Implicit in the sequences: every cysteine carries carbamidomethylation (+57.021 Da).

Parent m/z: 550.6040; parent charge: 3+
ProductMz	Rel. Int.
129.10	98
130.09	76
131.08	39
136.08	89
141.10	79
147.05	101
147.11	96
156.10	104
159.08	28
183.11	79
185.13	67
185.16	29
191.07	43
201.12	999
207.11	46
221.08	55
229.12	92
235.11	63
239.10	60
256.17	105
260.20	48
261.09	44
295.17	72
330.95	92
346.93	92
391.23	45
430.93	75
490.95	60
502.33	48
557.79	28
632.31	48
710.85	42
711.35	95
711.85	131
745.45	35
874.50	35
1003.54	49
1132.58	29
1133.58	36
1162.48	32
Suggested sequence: DISAMEEEKDQ[Deamidated]LIK
Match confidence: very strong, 99%
PTMs: deamidation on Q11; Explained intensity: 59%; From protein: Intraflagellar transport protein 81 homolog (IFT81, Q8WYA0); Measured neutral mass: 1648.790 Da; Order taken from the database: D1-I2, S3-A4, K9-D10, Q11-L12
Peak identities: {"y1-18": 129.10, "y1-17": 130.09, "int SA-28": 131.08, "y1": 147.11, "int SA": 159.08, "a2": 201.12, "b2": 229.12, "y2": 260.20, "int ME": 261.09, "y4": 502.33, "y9-18^2": 557.79, "y10^2": 632.31, "y12^2": 711.35, "y12^2+i": 711.85, "y6": 745.45, "y7": 874.50, "y8": 1003.54, "y9": 1132.58, "y9+i": 1133.58}

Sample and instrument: Sample from Homo sapiens. The digesting enzyme was trypsin. The peptide ions were fragmented by HCD.